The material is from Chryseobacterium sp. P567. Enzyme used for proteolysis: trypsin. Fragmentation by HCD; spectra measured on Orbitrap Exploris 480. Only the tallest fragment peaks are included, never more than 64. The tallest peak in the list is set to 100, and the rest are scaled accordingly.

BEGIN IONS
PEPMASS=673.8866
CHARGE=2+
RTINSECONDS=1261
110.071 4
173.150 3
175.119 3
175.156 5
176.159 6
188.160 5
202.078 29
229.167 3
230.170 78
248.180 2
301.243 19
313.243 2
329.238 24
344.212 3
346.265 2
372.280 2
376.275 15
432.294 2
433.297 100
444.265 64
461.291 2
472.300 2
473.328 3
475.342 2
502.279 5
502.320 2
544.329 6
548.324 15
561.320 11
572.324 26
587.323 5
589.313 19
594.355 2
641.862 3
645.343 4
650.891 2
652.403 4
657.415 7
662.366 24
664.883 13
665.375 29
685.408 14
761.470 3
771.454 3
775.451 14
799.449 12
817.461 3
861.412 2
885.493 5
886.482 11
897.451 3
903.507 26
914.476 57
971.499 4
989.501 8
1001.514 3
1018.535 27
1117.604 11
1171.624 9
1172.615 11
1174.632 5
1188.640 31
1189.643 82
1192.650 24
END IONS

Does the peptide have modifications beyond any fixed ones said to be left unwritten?
The answer is yes: a TMT 6/10/11-plex tag on the N-terminus, deamidation on N6 and a TMT 6/10/11-plex tag on K8.

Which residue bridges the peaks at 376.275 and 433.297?
The separation is 57.022, consistent with glycine (G) at residue mass 57.021.

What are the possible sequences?
  [+229.1629]-VDQLNN[+0.9840]GK[+229.1629] (prob. 99%)

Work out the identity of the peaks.
433.297 [y2+]; 230.170 [intact tag]; 444.265 [b2+]; 914.476 [b6+]; 665.375 [parent-NH3++]; 1018.535 [y7+]; 572.324 [b3+]; 903.507 [y6+]; 662.366 [y4+]; 329.238 [b1+]; 301.243 [a1+]; 548.324 [y3+]; 376.275 [y1+]; 685.408 [b4+]; 775.451 [y5+]; 664.883 [parent-H2O++]; 799.449 [b5+]; 886.482 [y6-NH3+]; 657.415 [a4+]; 544.329 [a3+]; 971.499 [b7+]; 645.343 [y4-NH3+]; 1001.514 [y7-NH3+]; 897.451 [b6-NH3+]; 771.454 [a5+]

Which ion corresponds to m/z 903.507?
mz=903.507; ion=y6+; description=the last 6 residues (QLNNGK), charge 1+

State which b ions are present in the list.
b1, b2, b3, b4, b5, b6 and b7.

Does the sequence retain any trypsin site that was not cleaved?
Zero.

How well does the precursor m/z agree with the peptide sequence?
From the calculated m/z, 673.8876, an error of -1.5 ppm follows.